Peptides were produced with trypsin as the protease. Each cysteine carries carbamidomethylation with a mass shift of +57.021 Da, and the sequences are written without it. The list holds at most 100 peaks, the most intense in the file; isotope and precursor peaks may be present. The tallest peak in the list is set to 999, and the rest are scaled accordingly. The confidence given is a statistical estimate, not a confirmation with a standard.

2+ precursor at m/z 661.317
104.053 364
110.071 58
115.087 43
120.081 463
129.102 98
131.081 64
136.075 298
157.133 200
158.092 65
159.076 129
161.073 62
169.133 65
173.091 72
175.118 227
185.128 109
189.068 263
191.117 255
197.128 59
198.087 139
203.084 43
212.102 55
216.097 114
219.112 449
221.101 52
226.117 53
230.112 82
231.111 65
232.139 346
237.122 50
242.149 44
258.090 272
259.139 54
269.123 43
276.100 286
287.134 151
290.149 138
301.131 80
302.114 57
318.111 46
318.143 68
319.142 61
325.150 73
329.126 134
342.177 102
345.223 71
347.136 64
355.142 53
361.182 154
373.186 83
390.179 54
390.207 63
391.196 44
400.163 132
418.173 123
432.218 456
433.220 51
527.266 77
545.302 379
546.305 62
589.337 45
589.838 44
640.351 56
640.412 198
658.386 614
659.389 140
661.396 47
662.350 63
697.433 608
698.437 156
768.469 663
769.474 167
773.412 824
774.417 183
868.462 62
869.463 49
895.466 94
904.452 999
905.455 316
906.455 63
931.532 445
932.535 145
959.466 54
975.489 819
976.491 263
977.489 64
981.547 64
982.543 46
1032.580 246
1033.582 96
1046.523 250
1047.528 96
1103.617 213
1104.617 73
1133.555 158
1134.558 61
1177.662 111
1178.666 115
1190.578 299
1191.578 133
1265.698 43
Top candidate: M(ox)GAAAMDLIAEGR (0.99)
Elemental formula: C53H92N16O19S2 | Intensity explained: 49% | Bonds covered: 10 of 12 | Observed mass: 1320.619 Da
Fragment annotation:
- 175.118: y1
- 232.139: y2
- 361.182: y3
- 432.218: y4
- 545.302: y5
- 658.386: y6
- 773.412: y7
- 904.452: y8
- 975.489: y9
- 1046.523: y10
- 276.100: b3
- 347.136: b4
- 418.173: b5
- 158.092: y1-NH3
- 212.102: b3-CH4SO
- 258.090: b3-H2O
- 329.126: b4-H2O
- 400.163: b5-H2O
- 319.142: a4
- 390.179: a5
- 157.133: IA-CO internal
- 185.128: IA internal
- 203.084: AM internal
- 318.111: AMD internal
- 104.053: immonium M
- 433.220: y4 M+1
- 546.305: y5 M+1
- 659.389: y6 M+1
- 774.417: y7 M+1
- 905.455: y8 M+1
- 906.455: y8 M+2
- 976.491: y9 M+1
- 977.489: y9 M+2
- 1047.528: y10 M+1